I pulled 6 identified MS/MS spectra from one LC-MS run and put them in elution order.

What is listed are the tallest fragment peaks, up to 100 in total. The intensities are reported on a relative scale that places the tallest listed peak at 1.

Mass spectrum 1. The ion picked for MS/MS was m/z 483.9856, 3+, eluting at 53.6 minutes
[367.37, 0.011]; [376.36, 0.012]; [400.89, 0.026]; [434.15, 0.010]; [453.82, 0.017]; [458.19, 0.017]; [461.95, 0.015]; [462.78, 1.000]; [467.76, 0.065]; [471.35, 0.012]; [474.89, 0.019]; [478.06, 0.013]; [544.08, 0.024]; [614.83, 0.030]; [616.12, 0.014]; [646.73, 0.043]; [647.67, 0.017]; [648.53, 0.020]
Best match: (+229.16)-K(+229.16)M(+15.99)GGLLK(+229.16)
Confidence: 90%
Precursor mass error: -0.5 ppm
Peak annotations: no ion series assigned

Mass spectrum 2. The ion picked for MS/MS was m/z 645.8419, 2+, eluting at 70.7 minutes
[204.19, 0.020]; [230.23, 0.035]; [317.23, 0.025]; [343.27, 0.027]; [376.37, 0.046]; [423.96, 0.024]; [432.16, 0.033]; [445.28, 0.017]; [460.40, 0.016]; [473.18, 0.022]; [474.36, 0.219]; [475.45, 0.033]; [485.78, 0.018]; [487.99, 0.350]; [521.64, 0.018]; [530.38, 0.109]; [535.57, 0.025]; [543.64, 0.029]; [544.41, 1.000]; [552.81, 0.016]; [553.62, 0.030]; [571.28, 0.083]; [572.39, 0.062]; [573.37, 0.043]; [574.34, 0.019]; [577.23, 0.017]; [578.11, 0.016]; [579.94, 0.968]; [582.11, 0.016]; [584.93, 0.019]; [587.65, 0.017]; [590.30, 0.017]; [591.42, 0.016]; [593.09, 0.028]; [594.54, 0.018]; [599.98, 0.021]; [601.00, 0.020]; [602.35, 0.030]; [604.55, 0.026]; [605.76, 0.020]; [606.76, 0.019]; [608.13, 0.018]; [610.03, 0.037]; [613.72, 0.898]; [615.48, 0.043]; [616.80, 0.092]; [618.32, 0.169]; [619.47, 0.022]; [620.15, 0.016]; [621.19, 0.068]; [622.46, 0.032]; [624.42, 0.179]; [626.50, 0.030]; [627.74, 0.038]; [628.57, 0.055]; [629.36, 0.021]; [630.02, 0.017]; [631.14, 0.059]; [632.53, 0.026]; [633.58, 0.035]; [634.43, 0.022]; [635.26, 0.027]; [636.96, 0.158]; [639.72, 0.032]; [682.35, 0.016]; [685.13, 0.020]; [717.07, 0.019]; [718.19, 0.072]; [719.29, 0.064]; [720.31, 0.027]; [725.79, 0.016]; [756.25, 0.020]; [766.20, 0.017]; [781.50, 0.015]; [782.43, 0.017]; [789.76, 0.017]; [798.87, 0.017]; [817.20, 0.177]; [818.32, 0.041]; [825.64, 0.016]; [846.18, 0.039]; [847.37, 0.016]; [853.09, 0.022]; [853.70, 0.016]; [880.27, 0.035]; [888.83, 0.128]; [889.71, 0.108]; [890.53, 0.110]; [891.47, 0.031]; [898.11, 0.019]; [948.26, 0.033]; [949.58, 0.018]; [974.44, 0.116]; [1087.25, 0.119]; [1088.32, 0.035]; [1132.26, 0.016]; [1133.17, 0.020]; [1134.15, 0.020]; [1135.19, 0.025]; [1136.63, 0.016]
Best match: (+229.16)-LMPM(+15.99)QQIAN
Confidence: 90%
Precursor mass error: +1.4 ppm
Peak annotations: y2 = 204.19 | y3 = 317.23 | y7 = 817.20 | y8 = 948.26 | b1 = 343.27 | b2 = 474.36 | b3 = 571.28 | b4 = 718.19 | b6 = 974.44 | b7 = 1087.25 | parent-H2O++ = 636.96 | b2 isotope = 475.45 | y7 isotope = 818.32 | b7 isotope = 1088.32

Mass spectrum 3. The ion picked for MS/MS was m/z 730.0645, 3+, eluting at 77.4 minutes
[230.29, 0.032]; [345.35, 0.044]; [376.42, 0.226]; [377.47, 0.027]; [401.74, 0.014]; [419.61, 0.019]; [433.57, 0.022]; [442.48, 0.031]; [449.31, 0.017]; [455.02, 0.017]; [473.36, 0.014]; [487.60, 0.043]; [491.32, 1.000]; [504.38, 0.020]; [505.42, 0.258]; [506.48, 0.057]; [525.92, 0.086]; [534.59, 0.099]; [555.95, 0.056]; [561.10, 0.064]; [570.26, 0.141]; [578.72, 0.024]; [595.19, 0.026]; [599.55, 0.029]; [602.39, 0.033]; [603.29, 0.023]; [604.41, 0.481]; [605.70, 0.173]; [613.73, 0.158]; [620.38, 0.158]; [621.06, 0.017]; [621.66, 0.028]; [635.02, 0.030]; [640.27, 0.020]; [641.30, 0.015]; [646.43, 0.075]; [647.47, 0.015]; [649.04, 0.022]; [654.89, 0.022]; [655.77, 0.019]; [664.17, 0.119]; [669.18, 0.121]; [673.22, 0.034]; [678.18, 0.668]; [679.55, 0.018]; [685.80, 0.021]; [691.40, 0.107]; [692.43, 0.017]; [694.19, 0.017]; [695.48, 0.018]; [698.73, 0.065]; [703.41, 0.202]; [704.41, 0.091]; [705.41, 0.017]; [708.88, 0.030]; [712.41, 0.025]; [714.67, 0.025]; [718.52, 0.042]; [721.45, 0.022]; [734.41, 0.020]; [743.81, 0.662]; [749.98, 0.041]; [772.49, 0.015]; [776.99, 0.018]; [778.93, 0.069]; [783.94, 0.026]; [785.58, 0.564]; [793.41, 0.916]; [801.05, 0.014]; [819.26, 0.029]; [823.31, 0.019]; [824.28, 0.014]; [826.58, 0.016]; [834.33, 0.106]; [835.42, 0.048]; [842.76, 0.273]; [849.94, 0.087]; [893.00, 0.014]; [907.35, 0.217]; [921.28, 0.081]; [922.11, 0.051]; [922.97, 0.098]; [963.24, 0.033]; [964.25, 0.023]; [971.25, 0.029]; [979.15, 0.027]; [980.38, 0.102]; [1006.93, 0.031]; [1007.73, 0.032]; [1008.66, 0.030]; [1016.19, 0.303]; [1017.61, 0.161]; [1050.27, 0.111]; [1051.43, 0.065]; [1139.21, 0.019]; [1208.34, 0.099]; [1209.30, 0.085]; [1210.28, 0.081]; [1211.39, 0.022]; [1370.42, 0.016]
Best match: (+229.16)-DK(+229.16)YDSASEMVVEK(+229.16)
Confidence: 99%
Precursor mass error: +0.7 ppm
Peak annotations: y1 = 376.42 | y2 = 505.42 | y3 = 604.41 | y4 = 703.41 | y5 = 834.33 | y7++ = 525.92 | y12++ = 922.97 | b4 = 980.38 | b5++ = 534.59 | b6++ = 570.26 | b7++ = 613.73 | b8++ = 678.18 | b11++ = 842.76 | b12++ = 907.35 | b8-H2O++ or b8-NH3++ = 669.18 | y11++ or b9++ = 743.81 | y7 or b5-NH3 = 1050.27 | y1 isotope = 377.47 | y2 isotope = 506.48 | y4 isotope = 704.41 | y5 isotope = 835.42

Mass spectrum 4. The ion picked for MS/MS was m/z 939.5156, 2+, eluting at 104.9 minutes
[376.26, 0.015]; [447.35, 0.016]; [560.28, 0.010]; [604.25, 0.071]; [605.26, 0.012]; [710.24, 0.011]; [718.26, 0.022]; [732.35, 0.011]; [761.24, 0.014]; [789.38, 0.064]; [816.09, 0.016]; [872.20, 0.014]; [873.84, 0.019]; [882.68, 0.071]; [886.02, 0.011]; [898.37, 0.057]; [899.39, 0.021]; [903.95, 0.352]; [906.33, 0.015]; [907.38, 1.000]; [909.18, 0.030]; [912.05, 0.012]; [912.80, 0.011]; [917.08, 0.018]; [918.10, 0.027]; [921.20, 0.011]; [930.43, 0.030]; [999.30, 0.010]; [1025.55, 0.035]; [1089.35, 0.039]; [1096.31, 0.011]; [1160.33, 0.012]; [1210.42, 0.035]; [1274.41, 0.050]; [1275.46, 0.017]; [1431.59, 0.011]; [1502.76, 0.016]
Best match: (+229.16)-MQDNAPLM(+15.99)TALAK(+229.16)
Confidence: 90%
Precursor mass error: +0.5 ppm
Peak annotations: y1 = 376.26 | b3 = 604.25 | b4 = 718.26 | b5 = 789.38 | b12 = 1502.76 | parent-H2O++ = 930.43 | b3 isotope = 605.26

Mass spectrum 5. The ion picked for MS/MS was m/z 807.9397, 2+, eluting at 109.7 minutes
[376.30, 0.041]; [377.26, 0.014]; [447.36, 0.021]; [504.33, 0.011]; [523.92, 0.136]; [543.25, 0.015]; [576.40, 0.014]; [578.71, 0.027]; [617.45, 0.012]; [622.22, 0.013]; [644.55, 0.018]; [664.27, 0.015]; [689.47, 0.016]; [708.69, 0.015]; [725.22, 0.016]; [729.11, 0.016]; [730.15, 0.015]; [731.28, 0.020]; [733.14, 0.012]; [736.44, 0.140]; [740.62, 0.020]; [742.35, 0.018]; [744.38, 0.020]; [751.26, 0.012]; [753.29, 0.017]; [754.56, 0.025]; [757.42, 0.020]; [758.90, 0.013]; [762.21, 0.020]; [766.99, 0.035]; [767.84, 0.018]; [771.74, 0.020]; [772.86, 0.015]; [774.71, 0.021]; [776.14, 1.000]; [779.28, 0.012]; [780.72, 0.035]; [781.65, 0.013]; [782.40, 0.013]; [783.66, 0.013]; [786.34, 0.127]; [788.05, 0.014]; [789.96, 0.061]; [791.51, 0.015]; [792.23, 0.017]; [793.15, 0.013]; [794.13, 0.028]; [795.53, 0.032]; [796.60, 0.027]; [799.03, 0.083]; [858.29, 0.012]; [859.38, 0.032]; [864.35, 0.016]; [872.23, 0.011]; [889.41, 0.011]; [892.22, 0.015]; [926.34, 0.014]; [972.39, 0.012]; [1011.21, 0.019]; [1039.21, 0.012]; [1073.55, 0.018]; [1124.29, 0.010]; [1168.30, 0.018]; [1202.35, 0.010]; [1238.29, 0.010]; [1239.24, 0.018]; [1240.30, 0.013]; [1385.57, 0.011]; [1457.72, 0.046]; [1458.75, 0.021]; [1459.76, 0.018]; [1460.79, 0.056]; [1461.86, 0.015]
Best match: (+229.16)-M(+15.99)NLFSLC(+57.02)QK(+229.16)
Confidence: 90%
Precursor mass error: -1.7 ppm
Peak annotations: y1 = 376.30 | parent-H2O++ = 799.03

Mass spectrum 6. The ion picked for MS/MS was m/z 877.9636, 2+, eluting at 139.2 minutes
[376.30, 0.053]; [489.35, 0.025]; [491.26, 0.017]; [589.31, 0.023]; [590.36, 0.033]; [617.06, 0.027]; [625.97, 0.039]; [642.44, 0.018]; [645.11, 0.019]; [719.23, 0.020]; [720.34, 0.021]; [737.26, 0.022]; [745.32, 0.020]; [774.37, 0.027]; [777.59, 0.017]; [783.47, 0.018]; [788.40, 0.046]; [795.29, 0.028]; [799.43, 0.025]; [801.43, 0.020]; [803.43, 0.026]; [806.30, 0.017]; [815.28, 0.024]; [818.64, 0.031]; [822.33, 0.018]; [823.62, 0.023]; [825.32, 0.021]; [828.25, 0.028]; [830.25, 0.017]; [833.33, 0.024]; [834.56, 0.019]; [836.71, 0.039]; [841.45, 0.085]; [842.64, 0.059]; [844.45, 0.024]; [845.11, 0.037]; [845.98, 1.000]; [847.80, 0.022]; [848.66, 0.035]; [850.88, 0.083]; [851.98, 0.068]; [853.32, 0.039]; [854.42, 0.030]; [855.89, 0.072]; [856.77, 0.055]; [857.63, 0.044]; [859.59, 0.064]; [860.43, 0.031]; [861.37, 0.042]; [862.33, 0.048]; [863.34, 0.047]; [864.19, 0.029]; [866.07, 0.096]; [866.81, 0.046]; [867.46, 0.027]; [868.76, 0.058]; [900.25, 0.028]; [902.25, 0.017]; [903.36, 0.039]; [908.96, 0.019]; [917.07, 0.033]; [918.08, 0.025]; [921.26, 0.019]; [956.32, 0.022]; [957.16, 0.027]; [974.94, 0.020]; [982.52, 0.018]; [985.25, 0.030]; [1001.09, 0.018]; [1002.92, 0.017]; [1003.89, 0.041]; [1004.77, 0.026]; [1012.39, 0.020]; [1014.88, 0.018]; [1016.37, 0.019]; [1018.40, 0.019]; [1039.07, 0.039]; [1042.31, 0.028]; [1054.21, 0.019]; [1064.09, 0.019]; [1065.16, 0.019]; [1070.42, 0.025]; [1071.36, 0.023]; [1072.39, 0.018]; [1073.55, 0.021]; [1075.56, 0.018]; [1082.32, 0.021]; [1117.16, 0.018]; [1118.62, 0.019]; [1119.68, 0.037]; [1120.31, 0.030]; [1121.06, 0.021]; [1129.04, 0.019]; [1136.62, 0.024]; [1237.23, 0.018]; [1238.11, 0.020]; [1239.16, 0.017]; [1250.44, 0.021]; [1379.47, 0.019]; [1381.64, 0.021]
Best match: (+229.16)-M(+15.99)SWSDEWVLK(+229.16)
Confidence: 90%
Precursor mass error: +0.7 ppm
Peak annotations: y1 = 376.30 | y2 = 489.35 | y4 = 774.37 | y5 = 903.36 | b4 = 737.26 | b4-H2O = 719.23

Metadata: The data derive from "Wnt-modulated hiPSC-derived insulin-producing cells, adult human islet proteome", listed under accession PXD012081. The origin of the sample is Homo sapiens. Sample details: run type: fraction series; material: hiPSC-derived pancreatic endocrine cells and adult pancreatic islets (mixed in TMT pool); extract: basic pH reversed-phase peptide fraction. Digested with trypsin. Setup: Orbitrap Fusion, CID. The fragment scans are low resolution (about ±0.5 m/z).